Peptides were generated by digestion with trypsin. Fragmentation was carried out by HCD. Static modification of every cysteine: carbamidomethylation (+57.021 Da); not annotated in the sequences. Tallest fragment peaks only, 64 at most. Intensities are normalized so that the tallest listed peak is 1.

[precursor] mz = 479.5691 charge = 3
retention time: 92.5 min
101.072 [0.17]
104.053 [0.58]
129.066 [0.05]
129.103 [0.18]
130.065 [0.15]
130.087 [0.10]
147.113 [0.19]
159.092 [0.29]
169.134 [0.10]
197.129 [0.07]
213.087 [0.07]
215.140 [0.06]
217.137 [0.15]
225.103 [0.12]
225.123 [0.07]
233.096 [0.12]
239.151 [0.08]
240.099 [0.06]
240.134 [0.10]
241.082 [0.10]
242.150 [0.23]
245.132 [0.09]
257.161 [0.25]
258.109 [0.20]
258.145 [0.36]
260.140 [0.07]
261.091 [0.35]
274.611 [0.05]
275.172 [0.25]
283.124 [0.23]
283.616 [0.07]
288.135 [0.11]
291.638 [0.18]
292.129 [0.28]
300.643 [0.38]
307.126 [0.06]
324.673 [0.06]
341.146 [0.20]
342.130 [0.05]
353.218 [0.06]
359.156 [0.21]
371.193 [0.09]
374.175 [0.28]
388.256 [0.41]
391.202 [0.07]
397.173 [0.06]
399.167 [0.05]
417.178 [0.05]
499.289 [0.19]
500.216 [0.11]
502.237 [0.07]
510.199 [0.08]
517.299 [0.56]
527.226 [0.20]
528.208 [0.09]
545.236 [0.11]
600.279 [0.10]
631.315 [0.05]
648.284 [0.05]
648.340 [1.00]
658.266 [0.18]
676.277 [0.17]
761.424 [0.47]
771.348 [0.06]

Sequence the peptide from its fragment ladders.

Taking the precursor at m/z 479.5691 with its charge of 3+, we get a neutral mass of 1435.685 Da.

The y series is read from the C-terminus and starts from water plus a proton (19.018):
y1 147.113: +128.095 = K
y2 275.172: +128.059 = Q
y3 388.256: +113.084 = L/I
y4 517.299: +129.043 = E
y5 648.340: +131.041 = M
y6 761.424: +113.084 = L/I
From the last y ion to the intact peptide (MH+): 675.27 = an unread stretch

b series read N-terminus first; origin at a proton (1.007):
b2 258.109: +257.102 = a gap, perhaps A + W, or C(+57.02) + P, or E + Q
b3 359.156: +101.047 = T
b4 545.236: +186.080 = W
b5 676.277: +131.041 = M

That gives [257.102 Da]TWMLMELQK; these steps do not settle the rest. Leu and Ile weigh the same, so both are written L.

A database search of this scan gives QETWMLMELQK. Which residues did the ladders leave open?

QE accounts for the 257.102 gap (calc. 257.101).
Whole peptide: calculated 1435.684 Da, measured 1435.685.

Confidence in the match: very strong
Matched peaks:
648.34	y5
104.05	Imm-M
517.30	y4
761.42	y6
388.26	y3
258.15	y2-NH3
261.09	int(ME)
159.09	Imm-W
374.18	int(LME)
257.16	y2-H2O
275.17	y2
242.15	int(LQ)
359.16	b3
258.11	b2
341.15	b3-H2O
527.23	b4-H2O
147.11	y1
499.29	y4-H2O
658.27	b5-H2O
129.10	y1-H2O
676.28	b5
101.07	a1
217.14	int(ML-CO)
233.10	int(ME-CO)
545.24	b4
288.14	int(TW)
241.08	b2-NH3
130.09	y1-NH3
528.21	b4-NH3
245.13	int(ML)
371.19	int(ELQ)
260.14	int(TW-CO)
502.24	int(MELQ)
240.10	b2-H2O
771.35	b6-H2O
324.67	y5 2+
648.28	a5
417.18	int(ETW)
399.17	int(ETW-H2O)
342.13	b3-NH3
631.32	y5-NH3